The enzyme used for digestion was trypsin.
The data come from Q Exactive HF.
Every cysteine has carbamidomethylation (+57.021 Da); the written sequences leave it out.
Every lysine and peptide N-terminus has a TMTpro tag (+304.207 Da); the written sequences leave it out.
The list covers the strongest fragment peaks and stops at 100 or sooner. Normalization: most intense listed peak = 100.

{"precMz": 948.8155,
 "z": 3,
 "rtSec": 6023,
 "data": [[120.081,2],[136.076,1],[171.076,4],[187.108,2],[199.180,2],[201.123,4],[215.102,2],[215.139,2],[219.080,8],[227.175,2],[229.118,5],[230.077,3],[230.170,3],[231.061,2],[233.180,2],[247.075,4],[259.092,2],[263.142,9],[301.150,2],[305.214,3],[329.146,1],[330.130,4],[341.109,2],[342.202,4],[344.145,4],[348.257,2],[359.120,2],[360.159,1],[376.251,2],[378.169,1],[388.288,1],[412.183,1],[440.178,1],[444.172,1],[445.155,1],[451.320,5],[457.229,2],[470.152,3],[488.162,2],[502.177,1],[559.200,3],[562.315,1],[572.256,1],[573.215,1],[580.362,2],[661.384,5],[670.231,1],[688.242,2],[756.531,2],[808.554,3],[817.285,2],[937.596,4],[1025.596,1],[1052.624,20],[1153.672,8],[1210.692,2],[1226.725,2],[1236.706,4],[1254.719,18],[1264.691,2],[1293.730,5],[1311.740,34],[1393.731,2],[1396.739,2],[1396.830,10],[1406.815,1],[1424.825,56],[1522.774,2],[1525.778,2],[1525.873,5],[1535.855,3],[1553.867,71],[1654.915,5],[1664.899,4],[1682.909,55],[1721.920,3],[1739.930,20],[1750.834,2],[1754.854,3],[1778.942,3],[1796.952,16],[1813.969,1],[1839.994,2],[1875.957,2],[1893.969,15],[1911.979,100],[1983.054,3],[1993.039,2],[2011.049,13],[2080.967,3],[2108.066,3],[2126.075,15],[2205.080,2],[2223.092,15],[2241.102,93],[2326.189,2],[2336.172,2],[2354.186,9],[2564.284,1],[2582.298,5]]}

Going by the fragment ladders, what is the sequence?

Precursor m/z 948.8155 at 3+ works out to 2843.425 Da neutral mass.

b series | from N-terminus | start H+ (1.007):
b1 376.251: +375.244 = A with the terminal +304.21
b2 808.554: +432.303 = K(+304.21)
b3 937.596: +129.042 = E
b4 1052.624: +115.028 = D
b5 1153.672: +101.048 = T
b6 1254.719: +101.047 = T
b7 1311.740: +57.021 = G
b8 1424.825: +113.085 = L/I
b9 1553.867: +129.042 = E
b10 1682.909: +129.042 = E
b11 1739.930: +57.021 = G
b12 1796.952: +57.022 = G
b13 1911.979: +115.027 = D
b14 2011.049: +99.070 = V
b15 2126.075: +115.026 = D
b16 2241.102: +115.027 = D
b17 2354.186: +113.084 = L/I
b19 2582.298: +228.112 = possibly D + L/I, or E + V, or M + P
From the end of the b ladder to the whole peptide (MH+, less water): 244.12 = possibly F + P, or L/I + M

So far the sequence reads AKEDTTGLEEGGDVDDL(228.112 Da)(244.12 Da), with masses in place of the unread parts. Read L as L or I.

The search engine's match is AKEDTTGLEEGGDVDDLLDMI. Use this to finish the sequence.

The gap of 228.112 is LD, calculated 228.111.
The gap of 244.12 is MI, calculated 244.125.
Whole peptide: calculated 2843.424 Da, measured 2843.425.

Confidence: 99%
Annotation: 263.142: y2+, 378.169: y3+, 376.251: b1+, 808.554: b2+, 937.596: b3+, 1052.624: b4+, 1153.672: b5+, 1254.719: b6+, 1311.740: b7+, 1424.825: b8+, 1553.867: b9+, 1682.909: b10+, 1739.930: b11+, 1796.952: b12+, 1911.979: b13+, 2011.049: b14+, 2126.075: b15+, 2241.102: b16+, 2354.186: b17+, 2582.298: b19+, 360.159: y3-H2O+, 1236.706: b6-H2O+, 1293.730: b7-H2O+, 1406.815: b8-H2O+, 1535.855: b9-H2O+, 1664.899: b10-H2O+, 1721.920: b11-H2O+, 1778.942: b12-H2O+, 1893.969: b13-H2O+, 1993.039: b14-H2O+, 2108.066: b15-H2O+, 2223.092: b16-H2O+, 2336.172: b17-H2O+, 2564.284: b19-H2O+, 348.257: a1+, 1226.725: a6+, 1396.830: a8+, 1525.873: a9+, 1654.915: a10+, 1983.054: a14+, 2326.189: a17+, 187.108: DV-CO internal, 199.180: LL-CO internal, 201.123: DL-CO internal, 215.102: DV internal, 219.080: DM-CO internal, 227.175: LL internal, 229.118: DL internal, 230.077: GGD internal, 231.061: DD internal, 247.075: DM internal, 259.092: EE internal, 329.146: GGDV internal, 330.130: DVD internal, 342.202: DLL internal, 344.145: DDL internal, 359.120: EGGD internal, 445.155: DVDD internal, 457.229: DDLL internal, 305.214: whole tag